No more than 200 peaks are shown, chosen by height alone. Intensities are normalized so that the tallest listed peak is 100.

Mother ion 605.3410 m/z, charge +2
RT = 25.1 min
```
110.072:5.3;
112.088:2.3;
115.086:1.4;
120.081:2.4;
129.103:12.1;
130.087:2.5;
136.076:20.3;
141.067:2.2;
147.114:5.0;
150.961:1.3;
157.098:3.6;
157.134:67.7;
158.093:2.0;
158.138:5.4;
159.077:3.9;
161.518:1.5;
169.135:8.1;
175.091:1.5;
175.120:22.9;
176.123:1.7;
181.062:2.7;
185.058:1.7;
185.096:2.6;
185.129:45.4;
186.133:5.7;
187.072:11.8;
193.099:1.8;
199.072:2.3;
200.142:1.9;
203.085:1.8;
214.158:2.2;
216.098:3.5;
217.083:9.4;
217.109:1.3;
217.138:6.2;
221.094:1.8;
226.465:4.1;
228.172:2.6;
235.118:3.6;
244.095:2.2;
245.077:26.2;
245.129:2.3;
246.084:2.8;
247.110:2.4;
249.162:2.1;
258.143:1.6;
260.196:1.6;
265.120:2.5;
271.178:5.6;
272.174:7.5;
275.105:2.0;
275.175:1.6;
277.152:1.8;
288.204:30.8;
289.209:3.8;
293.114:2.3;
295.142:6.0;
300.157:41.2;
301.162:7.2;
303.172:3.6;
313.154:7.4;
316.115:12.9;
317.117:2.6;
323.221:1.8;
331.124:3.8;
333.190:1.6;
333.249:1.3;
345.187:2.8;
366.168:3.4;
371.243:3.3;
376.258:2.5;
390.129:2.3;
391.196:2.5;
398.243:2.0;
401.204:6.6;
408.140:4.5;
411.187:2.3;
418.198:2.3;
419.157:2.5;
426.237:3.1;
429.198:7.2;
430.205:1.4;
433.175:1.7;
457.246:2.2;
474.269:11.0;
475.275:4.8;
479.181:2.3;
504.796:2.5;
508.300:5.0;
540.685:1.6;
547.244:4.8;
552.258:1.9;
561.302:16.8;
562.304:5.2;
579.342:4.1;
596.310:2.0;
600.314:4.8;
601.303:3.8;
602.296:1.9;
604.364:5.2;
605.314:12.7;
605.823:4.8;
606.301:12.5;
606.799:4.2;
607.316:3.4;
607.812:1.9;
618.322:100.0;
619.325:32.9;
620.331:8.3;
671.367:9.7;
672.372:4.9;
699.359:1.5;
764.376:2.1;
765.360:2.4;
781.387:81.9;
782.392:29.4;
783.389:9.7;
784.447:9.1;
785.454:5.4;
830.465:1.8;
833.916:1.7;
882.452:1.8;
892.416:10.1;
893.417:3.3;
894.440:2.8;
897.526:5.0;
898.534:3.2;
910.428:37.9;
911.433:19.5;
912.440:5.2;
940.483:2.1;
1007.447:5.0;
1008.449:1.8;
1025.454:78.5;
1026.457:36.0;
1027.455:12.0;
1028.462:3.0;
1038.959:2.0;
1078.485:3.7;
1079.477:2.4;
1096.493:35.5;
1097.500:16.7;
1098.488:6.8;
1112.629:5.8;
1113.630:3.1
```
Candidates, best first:
- PSQLLYHVPR (90%)
Modifications: none
Precursor error: +0.7 ppm
Bond coverage: 9 of 9
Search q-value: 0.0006
Neutral mass: 1208.667 Da
Order not fixed by the main ion series: none
Ions assigned: y1 = 175.120 | y2 = 272.174 | y3 = 371.243 | y4 = 508.300 | y5 = 671.367 | y6 = 784.447 | y7 = 897.526 | y9 = 1112.629 | b2 = 185.096 | b3 = 313.154 | b4 = 426.237 | y1-NH3 = 158.093 | y8-NH3++ = 504.796 | b3-H2O = 295.142 | a2 = 157.098 | a4 = 398.243 | imm H = 110.072 | imm R-NH3 = 112.088 | imm Y = 136.076 | y1 isotope = 176.123 | y5 isotope = 672.372 | y6 isotope = 785.454 | y7 isotope = 898.534 | y9 isotope = 1113.630

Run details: The protease here was trypsin. Tandem mass spectra were obtained by HCD.